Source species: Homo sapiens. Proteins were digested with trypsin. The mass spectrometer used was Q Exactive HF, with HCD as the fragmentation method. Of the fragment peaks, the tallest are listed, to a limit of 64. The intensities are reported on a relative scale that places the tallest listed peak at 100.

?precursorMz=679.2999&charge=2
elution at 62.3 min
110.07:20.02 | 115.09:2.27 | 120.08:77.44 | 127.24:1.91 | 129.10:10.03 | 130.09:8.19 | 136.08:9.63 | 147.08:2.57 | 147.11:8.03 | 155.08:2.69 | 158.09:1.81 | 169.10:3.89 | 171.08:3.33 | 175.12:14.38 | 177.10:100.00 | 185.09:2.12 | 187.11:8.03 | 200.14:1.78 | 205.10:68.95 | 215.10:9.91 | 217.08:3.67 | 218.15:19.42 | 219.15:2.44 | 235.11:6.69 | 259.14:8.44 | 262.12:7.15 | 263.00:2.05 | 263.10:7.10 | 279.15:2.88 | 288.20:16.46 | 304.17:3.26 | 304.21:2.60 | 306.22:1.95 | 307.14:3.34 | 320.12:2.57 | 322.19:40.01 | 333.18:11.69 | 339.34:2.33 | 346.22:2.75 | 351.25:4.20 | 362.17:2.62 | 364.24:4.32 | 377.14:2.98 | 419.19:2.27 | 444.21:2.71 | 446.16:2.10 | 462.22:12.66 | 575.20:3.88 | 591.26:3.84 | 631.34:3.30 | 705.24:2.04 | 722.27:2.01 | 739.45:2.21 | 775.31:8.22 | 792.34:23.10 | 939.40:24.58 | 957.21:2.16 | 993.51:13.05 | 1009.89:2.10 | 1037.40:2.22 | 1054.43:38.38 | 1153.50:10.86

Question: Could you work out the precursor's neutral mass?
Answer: From (m/z − 1.00728) × 2 we get 1356.585 Da.

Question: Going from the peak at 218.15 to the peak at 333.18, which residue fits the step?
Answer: A gap of 115.03 fits aspartate (D), residue mass 115.03.

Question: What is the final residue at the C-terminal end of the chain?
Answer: Lysine (K).

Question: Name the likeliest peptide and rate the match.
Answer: GFVDFNSEEDAK
Reliability: 0.99

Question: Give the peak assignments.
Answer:
* 147.11 = y1 +K
* 218.15 = y2 +A
* 333.18 = y3 +D
* 462.22 = y4 +E
* 591.26 = y5 +E
* 792.34 = y7 +NS
* 939.40 = y8 +F
* 1054.43 = y9 +D
* 1153.50 = y10 +V
* 205.10 = b2 +GF
* 304.17 = b3 +V
* 419.19 = b4 +D
* 129.10 = y1-H2O
* 130.09 = y1-NH3
* 200.14 = y2-H2O
* 444.21 = y4-H2O
* 775.31 = y7-NH3
* 1037.40 = y9-NH3
* 177.10 = a2
* 187.11 = VD-CO internal
* 215.10 = VD internal
* 217.08 = SE internal
* 235.11 = DF-CO internal
* 262.12 = FN internal
* 263.10 = DF internal
* 362.17 = FVD internal
* 377.14 = DFN internal
* 120.08 = imm(F)